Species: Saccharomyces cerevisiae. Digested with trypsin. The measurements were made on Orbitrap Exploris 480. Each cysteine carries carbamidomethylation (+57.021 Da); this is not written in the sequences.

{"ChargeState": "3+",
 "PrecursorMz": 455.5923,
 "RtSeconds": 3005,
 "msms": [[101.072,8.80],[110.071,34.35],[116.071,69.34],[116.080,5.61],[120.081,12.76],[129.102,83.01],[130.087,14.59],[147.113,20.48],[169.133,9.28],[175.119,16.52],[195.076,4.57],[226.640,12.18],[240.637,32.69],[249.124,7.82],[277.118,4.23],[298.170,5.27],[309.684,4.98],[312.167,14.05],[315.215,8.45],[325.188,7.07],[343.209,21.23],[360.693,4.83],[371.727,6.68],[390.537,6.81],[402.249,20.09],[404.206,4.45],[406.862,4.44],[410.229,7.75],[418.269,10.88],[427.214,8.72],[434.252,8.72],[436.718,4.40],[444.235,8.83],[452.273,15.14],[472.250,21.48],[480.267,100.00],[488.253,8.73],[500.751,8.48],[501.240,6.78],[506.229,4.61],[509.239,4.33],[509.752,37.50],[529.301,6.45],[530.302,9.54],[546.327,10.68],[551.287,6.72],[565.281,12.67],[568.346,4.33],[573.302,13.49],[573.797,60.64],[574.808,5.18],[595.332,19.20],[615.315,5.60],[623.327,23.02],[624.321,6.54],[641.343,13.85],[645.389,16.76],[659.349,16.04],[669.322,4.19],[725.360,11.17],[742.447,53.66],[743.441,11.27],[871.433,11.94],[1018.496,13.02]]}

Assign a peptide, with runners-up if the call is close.
RSVHE[Methyl]PVQTGLK
Conf.: 0.90

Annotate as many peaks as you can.
480.267 -> b4; 129.102 -> y1-H2O; 742.447 -> y7; 110.071 -> immonium H; 240.637 -> b4^2; 623.327 -> b5; 343.209 -> b3; 147.113 -> y1; 595.332 -> a5; 645.389 -> y6; 452.273 -> a4; 130.087 -> y1-NH3; 312.167 -> b5^2; 418.269 -> y4; 546.327 -> y5; 101.072 -> immonium Q; 434.252 -> y8-H2O^2; 315.215 -> a3; 410.229 -> b7^2; 325.188 -> internal PVQ; 371.727 -> y7^2; 529.301 -> y5-NH3; 360.693 -> b6^2

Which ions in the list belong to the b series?
b3, b4, b5, b6 and b7.